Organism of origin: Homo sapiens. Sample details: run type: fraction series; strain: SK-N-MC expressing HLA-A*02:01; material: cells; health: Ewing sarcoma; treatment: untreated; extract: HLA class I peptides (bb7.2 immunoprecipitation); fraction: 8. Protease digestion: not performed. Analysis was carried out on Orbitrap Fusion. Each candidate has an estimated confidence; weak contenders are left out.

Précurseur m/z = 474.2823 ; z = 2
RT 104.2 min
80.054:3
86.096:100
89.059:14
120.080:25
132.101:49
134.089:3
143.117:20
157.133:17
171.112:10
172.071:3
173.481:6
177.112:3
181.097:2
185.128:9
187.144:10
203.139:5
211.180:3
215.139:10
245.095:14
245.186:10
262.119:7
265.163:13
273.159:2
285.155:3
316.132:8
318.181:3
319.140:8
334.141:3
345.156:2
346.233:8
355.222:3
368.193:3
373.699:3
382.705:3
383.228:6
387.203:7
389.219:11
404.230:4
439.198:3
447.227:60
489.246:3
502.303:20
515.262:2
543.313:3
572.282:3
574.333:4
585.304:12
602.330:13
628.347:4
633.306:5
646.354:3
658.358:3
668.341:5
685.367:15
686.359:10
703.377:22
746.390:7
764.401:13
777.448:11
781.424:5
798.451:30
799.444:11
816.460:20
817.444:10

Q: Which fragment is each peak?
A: 132.101 [y1 +L]; 245.186 [y2 +L]; 346.233 [y3 +T]; 777.448 [y7]; 171.112 [b2 +AV]; 318.181 [b3 +F]; 489.246 [b5 +NG]; 602.330 [b6 +I]; 703.377 [b7 +T]; 816.460 [b8 +L]; 585.304 [b6-NH3]; 685.367 [b7-H2O]; 798.451 [b8-H2O]; 143.117 [a2]; 574.333 [a6]; 172.071 [NG internal]; 187.144 [IT-CO internal]; 215.139 [IT internal]; 262.119 [FN internal]; 285.155 [NGI internal]; 319.140 [FNG internal]; 86.096 [immonium L/I]; 120.080 [immonium F]

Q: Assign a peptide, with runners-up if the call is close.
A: AVFNGITLL
Est. probability: 98%
Further peaks fit a co-eluting peptide: ALFGIPM[Oxidation]AL, 2+, precursor 474.77. Ions: 185.128 [b2]; 203.139 [y2]; 389.219 [b4]; 447.227 [y4]; 502.303 [b5]; 746.390 [b7]; 764.401 [y7]